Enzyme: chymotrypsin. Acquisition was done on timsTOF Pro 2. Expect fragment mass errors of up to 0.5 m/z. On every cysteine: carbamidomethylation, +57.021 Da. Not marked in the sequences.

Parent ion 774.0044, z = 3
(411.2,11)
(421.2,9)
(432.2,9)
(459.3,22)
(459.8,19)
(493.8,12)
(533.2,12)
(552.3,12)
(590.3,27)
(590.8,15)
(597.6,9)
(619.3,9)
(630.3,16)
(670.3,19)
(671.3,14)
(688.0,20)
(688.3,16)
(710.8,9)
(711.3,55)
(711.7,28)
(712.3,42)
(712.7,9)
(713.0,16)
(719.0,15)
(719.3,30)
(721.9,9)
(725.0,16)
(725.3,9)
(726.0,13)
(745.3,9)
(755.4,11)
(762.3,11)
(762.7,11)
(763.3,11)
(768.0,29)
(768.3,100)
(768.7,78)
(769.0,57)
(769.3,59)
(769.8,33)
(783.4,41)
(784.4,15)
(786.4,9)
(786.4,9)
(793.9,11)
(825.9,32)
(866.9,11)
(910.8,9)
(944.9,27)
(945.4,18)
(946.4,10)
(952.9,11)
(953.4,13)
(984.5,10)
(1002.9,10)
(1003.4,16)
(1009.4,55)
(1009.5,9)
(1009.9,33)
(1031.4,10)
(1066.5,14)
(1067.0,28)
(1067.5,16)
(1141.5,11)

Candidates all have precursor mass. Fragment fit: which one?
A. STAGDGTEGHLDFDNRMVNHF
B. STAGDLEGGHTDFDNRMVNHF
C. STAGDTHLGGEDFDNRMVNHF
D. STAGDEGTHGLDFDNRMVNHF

Answer: C
Matching b and y ions: 9 for A, 8 for B, 14 for C and 9 for D.

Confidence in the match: near certain, 99%
Fragment assignments: 825.9 y14^2, 944.9 y16^2, 1066.5 y19^2, 711.3 y19^3, 432.2 b5, 533.2 b6, 670.3 b7, 783.4 b8, 1141.5 b12, 1009.4 b19^2, 719.3 b20^3, 786.4 y6-NH3, 630.3 y5-NH3 or y16^3, 768.3 precursor-H2O^3, 784.4 b8 M+1